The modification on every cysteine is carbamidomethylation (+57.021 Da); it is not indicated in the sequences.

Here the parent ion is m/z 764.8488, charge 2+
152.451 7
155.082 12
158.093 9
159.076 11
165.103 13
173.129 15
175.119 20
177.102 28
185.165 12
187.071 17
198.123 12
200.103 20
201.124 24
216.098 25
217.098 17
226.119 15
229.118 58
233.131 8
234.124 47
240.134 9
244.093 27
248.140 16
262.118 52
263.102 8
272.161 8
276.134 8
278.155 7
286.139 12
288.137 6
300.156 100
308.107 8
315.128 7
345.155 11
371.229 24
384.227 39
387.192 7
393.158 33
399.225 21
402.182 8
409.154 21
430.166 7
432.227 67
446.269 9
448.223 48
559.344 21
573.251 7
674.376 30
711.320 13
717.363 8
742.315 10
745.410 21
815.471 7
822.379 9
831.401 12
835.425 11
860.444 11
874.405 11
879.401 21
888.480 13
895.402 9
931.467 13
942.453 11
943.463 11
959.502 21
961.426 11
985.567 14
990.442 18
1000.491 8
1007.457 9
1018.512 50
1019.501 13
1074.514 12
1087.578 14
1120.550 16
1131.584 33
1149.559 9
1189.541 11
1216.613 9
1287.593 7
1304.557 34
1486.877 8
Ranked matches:
1. NFM[+15.9949]IQGGGFEPGMK (confidence 99%)
Formula: C67H101N17O20S2
Calculated monoisotopic mass: 1527.6850 Da
Precursor mass error: -1.3 ppm
Matched intensity: 19%
Backbone bonds with an ion: 7 of 13
Source protein: Peptidyl-prolyl cis-trans isomerase (ppiB, Q1LPF8)
Location: 49-62
Taxon: Cupriavidus metallidurans
Order not fixed by the main ion series: N1-F2, G7-E10, P11-G12, M13-K14
Fragment matches: {"a2": 234.124, "b2": 262.118, "y2": 278.155, "b3-CH4SO": 345.155, "b3": 409.154, "y4": 432.227, "y8": 822.379, "y9": 879.401, "y10-NH3": 990.442, "y10": 1007.457, "y11": 1120.550}

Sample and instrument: Source organism: Cupriavidus metallidurans CH34. Ultrasonication, ultracentrifugation into soluble and membrane fractions, SP3 digestion with trypsin/Lys-C, C18 cleanup; 180 min nanoLC gradient, Orbitrap Exploris 480 with FAIMS, label-free. Experimental condition: medium: Tris-buffered mineral salt medium with sodium gluconate. Protein digestion was performed with trypsin. MS instrument: Orbitrap Exploris 480 | fragmentation: HCD.